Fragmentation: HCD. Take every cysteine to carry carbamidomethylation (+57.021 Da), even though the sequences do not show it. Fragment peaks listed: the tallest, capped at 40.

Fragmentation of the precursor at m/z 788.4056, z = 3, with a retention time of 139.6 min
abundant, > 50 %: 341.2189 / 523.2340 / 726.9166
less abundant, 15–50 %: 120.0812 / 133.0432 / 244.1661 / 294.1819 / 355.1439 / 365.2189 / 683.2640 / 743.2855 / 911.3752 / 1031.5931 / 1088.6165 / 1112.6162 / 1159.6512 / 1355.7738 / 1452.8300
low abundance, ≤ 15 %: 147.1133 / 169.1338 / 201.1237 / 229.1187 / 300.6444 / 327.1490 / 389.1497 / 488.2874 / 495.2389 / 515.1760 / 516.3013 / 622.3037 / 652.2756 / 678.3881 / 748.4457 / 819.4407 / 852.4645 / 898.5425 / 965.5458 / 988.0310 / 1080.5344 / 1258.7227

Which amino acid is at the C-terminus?
K (lysine).

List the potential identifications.
VECPPCPAPPVAGPSVFLFPPK 0.99

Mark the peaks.
147.1133	y1
244.1661	y2
341.2189	y3
488.2874	y4
748.4457	y6
1031.5931	y9
516.3013	y9²⁺
1088.6165	y10
1159.6512	y11
1258.7227	y12
1355.7738	y13
678.3881	y13²⁺
1452.8300	y14
726.9166	y14²⁺
988.0310	y19²⁺
229.1187	b2
389.1497	b3
743.2855	b6
911.3752	b8
201.1237	a2
294.1819	PPV internal
355.1439	CPP internal
365.2189	APPV internal
515.1760	CPPC internal
523.2340	PPCPA internal
120.0812	F immonium
133.0432	C(cam) immonium

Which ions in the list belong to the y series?
y1, y2, y3, y4, y6, y9, y10, y11, y12, y13, y14 and y19.

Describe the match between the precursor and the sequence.
m/z calculated: 788.4024. Resulting error: +4.1 ppm.

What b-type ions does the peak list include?
b2, b3, b6 and b8.

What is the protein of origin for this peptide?
Immunoglobulin heavy constant gamma 2 (IGHG2, P01859), residues 104 to 125.